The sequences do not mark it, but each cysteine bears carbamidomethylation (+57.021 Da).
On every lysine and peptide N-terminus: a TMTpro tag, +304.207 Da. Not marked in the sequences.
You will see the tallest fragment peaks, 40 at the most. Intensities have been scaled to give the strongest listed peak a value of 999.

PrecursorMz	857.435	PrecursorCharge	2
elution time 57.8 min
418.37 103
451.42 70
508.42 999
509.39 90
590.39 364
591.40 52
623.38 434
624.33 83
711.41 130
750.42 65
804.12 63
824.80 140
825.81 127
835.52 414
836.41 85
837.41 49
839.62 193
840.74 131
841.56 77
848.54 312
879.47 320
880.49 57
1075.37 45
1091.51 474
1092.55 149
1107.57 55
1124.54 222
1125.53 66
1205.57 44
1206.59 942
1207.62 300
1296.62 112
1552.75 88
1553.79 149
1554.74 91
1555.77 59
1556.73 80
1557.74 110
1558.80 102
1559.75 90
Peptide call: LGDCEPDN(deam)GK
How sure: secure
Modified residues: deamidation on N8; Elemental formula: C59[13C]14H118N14[15N]4O26S; Calculated monoisotopic mass: 1712.8536 Da; Share of listed intensity explained: 77%; Organism: Rattus norvegicus; Order not shown by the fragments: G2-D3, P6-D7
Annotation: 418.37 is b1+ | 451.42 is y1+ | 508.42 is y2+ | 509.39 is y2+ 13C | 590.39 is b3+ | 591.40 is b3+ 13C | 623.38 is y3+ | 624.33 is y3+ 13C | 750.42 is b4+ | 835.52 is y5+ | 836.41 is y5+ 13C | 848.54 is parent-H2O++ | 879.47 is b5+ | 880.49 is b5+ 13C | 1091.51 is b7+ | 1092.55 is b7+ 13C | 1107.57 is y7-NH3+ | 1124.54 is y7+ | 1125.53 is y7+ 13C | 1206.59 is b8+ | 1207.62 is b8+ 13C | 1296.62 is y9+

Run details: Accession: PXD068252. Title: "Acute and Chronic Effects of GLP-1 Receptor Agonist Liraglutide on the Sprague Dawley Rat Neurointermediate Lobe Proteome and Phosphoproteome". The sample originates from Rattus norvegicus. Conditions of this sample: material: neurointermediate lobe of pituitary; strain: Sprague Dawley; fraction: 10. Enzyme: trypsin. MS instrument: Orbitrap Fusion Lumos | fragmentation: CID. Expect fragment mass errors of up to 0.5 m/z.